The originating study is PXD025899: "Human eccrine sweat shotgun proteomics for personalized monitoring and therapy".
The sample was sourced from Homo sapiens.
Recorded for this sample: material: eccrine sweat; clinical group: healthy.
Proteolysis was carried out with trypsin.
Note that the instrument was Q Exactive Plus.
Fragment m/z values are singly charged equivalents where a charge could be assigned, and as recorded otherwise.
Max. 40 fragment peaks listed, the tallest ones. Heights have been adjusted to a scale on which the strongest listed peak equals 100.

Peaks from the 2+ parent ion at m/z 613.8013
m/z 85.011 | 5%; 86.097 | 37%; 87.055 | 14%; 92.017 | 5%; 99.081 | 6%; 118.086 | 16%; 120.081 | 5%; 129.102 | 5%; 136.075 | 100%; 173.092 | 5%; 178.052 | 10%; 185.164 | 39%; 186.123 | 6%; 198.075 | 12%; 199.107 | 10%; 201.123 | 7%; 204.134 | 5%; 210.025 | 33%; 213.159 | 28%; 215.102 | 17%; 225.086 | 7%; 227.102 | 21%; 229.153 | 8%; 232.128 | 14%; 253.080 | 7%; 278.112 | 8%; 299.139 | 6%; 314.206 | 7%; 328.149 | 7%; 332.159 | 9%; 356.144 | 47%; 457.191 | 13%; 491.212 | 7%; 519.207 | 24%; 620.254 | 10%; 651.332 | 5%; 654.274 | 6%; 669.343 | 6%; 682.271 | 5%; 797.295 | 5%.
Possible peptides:
- IVTPEEYYNV, probability 99%
PTMs: none
Intensity explained: 72%
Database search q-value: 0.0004
Observed mass: 1225.588 Da
Order taken from the database: I1-V2, P4-E6
Fragment annotation:
m/z 85.011 | 5% (unknown); 86.097 | 37% (Imm-L/I); 87.055 | 14% (Imm-N); 92.017 | 5% (unknown); 99.081 | 6% (unknown); 118.086 | 16% (y1); 120.081 | 5% (unknown); 129.102 | 5% (unknown); 136.075 | 100% (Imm-Y); 173.092 | 5% (unknown); 178.052 | 10% (unknown); 185.164 | 39% (a2); 186.123 | 6% (unknown); 198.075 | 12% (unknown); 199.107 | 10% (internal TP); 201.123 | 7% (internal VT); 204.134 | 5% (unknown); 210.025 | 33% (unknown); 213.159 | 28% (b2); 215.102 | 17% (y2-NH3); 225.086 | 7% (unknown); 227.102 | 21% (internal PE); 229.153 | 8% (unknown); 232.128 | 14% (y2); 253.080 | 7% (unknown); 278.112 | 8% (internal YN); 299.139 | 6% (unknown); 314.206 | 7% (b3); 328.149 | 7% (internal TPE); 332.159 | 9% (unknown); 356.144 | 47% (internal PEE); 457.191 | 13% (internal TPEE); 491.212 | 7% (unknown); 519.207 | 24% (internal PEEY); 620.254 | 10% (unknown); 651.332 | 5% (b6-H2O); 654.274 | 6% (unknown); 669.343 | 6% (b6); 682.271 | 5% (internal PEEYY); 797.295 | 5% (unknown).